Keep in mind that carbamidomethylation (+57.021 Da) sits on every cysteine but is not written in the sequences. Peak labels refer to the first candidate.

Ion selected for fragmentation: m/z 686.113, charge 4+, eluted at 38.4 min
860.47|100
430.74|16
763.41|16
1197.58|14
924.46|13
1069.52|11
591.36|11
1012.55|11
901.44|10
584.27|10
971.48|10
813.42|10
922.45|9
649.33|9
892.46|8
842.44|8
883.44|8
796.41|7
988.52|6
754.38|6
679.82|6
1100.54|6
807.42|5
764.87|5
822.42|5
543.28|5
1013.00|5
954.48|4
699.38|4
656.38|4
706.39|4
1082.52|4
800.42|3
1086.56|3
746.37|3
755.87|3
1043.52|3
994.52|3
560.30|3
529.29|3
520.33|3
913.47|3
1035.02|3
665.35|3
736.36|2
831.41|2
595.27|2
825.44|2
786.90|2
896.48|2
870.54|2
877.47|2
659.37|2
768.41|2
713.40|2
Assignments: {"1012.55": "b10", "901.44": "y8", "584.27": "y5", "971.48": "y20-H2O²⁺", "883.44": "y8-H2O", "754.38": "y7", "954.48": "y9-H2O", "1043.52": "y10", "994.52": "b21²⁺", "913.47": "b9", "736.36": "y7-H2O"}
Plausible peptides:
#1 AVEAIKP(+15.99)GMVLGLGTGSTAAFAVDQIGK with an aluminium ion in place of three protons (+23.958 Da) (unlocalised)	0.25
#2 AVEAIKPGM(+15.99)VLGLGTGSTAAFAVDQIGK, carrying an aluminium ion in place of three protons (+23.958 Da) at an undetermined site	0.10

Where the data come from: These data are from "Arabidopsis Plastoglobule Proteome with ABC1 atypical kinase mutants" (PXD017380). Organism(s): Arabidopsis thaliana. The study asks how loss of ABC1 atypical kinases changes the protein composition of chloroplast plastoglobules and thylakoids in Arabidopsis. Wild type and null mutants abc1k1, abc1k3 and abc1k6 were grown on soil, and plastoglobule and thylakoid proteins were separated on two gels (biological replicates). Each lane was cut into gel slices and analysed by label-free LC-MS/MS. Thylakoids pelleted from leaf homogenate; plastoglobules released by sonication and floated on sucrose, lyophilized; SDS-PAGE, lanes cut into 7 or 9 slices, in-gel trypsin digestion; label-free nano-LC-MS/MS on Q Exactive. The proteins had been digested by trypsin. These spectra were measured on Q Exactive.